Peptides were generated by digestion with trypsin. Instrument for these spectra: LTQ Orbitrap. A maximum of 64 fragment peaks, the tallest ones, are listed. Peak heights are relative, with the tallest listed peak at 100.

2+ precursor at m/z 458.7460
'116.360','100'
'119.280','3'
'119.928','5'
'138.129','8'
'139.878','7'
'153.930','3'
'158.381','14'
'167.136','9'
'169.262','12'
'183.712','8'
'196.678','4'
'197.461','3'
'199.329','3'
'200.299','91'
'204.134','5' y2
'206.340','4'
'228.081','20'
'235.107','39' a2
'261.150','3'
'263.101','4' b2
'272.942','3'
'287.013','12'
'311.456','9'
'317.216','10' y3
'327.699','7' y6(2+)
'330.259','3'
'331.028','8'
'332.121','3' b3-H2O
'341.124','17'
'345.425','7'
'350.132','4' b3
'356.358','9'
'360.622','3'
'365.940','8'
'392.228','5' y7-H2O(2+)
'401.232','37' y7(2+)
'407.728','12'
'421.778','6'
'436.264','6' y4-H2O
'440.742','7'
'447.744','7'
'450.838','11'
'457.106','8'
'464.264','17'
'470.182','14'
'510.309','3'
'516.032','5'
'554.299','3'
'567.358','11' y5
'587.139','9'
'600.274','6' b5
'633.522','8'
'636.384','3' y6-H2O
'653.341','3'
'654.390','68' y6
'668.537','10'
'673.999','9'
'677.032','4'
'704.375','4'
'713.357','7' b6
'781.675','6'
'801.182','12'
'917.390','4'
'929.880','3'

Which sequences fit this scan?
DFSLHIGK [strong]

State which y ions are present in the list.
y2, y3, y5, y6 and y7.

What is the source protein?
Niemann-Pick disease type-C2 like protein (NPC2a, Q69FX2), residues 115 to 122; number of other genes with the same peptide: 1.

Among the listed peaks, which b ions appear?
b2, b3, b5 and b6.

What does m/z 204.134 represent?
The peak at m/z 204.134 belongs to y2, i.e. the last 2 residues (GK), charge 1+.